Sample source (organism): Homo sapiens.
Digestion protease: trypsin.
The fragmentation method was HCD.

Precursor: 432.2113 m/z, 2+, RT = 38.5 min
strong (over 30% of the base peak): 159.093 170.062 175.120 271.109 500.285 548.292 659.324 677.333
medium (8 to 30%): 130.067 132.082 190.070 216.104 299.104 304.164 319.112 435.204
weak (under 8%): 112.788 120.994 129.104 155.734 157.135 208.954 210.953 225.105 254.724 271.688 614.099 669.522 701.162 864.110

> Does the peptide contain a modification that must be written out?
The answer is no.

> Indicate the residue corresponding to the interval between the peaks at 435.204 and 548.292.
gap=113.088; residue=leucine or isoleucine (L/I); residue mass=113.084

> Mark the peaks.
175.12 (y1); 304.16 (y2); 435.20 (y3); 548.29 (y4); 677.33 (y5); 659.32 (y5-H2O); 159.09 (immonium W)

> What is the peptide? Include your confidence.
WELMER
Certainty: confident

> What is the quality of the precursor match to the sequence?
The theoretical value, m/z 432.2076, yields a relative error of +8.5 ppm.